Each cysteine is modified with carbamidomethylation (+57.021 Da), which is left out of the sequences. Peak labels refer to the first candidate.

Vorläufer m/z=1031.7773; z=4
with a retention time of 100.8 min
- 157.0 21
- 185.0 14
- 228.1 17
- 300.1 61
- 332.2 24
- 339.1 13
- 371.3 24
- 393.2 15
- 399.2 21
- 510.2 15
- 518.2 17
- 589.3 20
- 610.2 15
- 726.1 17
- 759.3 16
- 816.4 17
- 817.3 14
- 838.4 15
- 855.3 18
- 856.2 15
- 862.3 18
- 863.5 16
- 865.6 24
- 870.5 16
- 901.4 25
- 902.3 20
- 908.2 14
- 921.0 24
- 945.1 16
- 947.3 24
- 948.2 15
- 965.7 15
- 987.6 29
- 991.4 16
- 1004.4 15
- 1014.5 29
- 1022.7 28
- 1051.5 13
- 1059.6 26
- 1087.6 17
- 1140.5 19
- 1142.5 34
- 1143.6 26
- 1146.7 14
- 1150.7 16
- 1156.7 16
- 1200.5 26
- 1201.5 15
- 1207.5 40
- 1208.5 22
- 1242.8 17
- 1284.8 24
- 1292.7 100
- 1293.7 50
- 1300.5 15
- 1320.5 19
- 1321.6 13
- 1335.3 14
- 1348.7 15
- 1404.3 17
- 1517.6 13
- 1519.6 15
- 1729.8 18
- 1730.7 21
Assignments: 185.0: b2, 300.1: b3, 332.2: y3, 399.2: b4, 518.2: y5, 589.3: y6, 759.3: y8, 816.4: y9, 862.3: y25+++, 865.6: y17++, 1022.7: y20++, 1142.5: a11 or y32-H2O+++, 1200.5: y23++, 1207.5: y12, 1208.5: y12 M+1, 1242.8: y35+++, 1292.7: y25++, 1404.3: y27-H2O++, 1519.6: y15, 1729.8: y17, 1730.7: y17 M+1
Top candidate: AIDVPGQVQVYELQPSNLEADQPLQAIMEMGAVAADKGK
Confidence in the match: 99%
PTMs: none
Formula: C179H291N47O60S2
Share of listed intensity explained: 42%
Bond coverage: 14 of 38
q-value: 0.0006
From protein: BAG family molecular chaperone regulator 3 (BAG3, O95817)
Organism: Homo sapiens
Measured neutral mass: 4123.080 Da

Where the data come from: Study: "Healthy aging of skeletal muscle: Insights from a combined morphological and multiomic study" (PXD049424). Species: Homo sapiens. Cryosections lysed in SDS buffer with sonication, reduced (TCEP), alkylated (IAA), S-Trap trypsin digestion; nano-LC C18 120 min gradient, DIA acquisition on Orbitrap with iRT standards; MaxQuant library-based LFQ. The sample: material: skeletal muscle biopsy; clinical group: healthy (no neuromuscular disorder); extract: whole tissue protein lysate, tryptic digest. The sample was digested using trypsin. Instrument used: Orbitrap Fusion Lumos. Fragmentation used: HCD. Expect fragment mass errors of up to 0.5 m/z.